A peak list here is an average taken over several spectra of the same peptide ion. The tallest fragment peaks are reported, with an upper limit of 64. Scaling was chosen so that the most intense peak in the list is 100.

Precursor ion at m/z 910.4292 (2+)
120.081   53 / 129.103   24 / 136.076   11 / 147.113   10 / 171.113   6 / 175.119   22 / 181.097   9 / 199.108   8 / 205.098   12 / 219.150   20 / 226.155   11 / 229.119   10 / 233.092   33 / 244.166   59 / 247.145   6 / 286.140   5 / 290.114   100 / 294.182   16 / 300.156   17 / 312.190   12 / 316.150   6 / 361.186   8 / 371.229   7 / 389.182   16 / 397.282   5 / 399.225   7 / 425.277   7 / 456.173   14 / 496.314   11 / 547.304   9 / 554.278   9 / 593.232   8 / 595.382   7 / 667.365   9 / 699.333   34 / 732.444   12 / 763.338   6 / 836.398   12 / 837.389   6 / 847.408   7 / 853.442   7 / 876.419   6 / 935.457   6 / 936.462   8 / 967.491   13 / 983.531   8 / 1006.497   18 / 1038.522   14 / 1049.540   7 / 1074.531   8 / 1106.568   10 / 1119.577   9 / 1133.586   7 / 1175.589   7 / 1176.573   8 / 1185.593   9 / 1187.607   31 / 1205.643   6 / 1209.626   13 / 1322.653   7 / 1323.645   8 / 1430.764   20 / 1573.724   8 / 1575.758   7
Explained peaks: 175.12 y1, 554.28 y4, 667.37 y5, 853.44 y6, 967.49 y7, 1038.52 y8, 1185.59 y9, 1573.72 y13, 247.15 b2, 219.15 a2, 120.08 imm(F)
Ranked matches:
#1 FVSGDEFANWLNQHR (99%)
Formula: C82H114N24O24
Calculated monoisotopic mass: 1818.8438 Da
Protein match: Undecaprenyl phosphate-alpha-4-amino-4-deoxy-L-arabinose arabinosyl transferase (arnT, P76473)
Protein positions: 494-508

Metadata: The biological source of the sample is Escherichia coli. Fragmentation was carried out by HCD.